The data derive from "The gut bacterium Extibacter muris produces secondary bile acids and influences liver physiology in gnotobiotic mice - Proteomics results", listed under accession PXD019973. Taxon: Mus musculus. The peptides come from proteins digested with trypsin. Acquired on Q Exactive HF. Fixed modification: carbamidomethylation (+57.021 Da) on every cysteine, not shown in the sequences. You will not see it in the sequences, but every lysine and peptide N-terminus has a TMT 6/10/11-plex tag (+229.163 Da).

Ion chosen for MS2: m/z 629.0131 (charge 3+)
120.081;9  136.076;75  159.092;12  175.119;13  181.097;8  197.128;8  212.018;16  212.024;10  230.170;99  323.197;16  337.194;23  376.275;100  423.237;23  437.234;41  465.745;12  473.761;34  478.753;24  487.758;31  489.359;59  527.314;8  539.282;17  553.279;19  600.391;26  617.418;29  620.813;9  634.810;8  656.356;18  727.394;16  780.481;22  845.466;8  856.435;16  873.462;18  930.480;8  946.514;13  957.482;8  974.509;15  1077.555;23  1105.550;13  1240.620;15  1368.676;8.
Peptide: SRAEAETMYQIK
P(correct): 99%
Chemical formula: C76[13C]8H139N19[15N]2O25S; Theoretical neutral mass: 1884.0181 Da; Mass error: -0.3 ppm; Cleavages seen: 7 of 11; Protein match: Keratin, type II cytoskeletal 8 (Krt8, P11679); Protein positions: 280-291; Organism: Mus musculus; Measured neutral mass: 1884.017 Da
Fragment matches: 136.08 = Y immonium; 230.17 = tag ion; 337.19 = b4(2+); 376.28 = y1; 437.23 = b6(2+); 478.75 = b7-H2O(2+); 487.76 = b7(2+); 489.36 = y2; 527.31 = b3-NH3; 553.28 = b8(2+); 600.39 = y3-NH3; 617.42 = y3; 634.81 = b9(2+); 656.36 = b4-NH3; 727.39 = b5-NH3; 780.48 = y4; 845.47 = a6; 856.44 = b6-NH3; 873.46 = b6; 946.51 = a7; 957.48 = b7-NH3; 974.51 = b7; 1077.56 = a8; 1105.55 = b8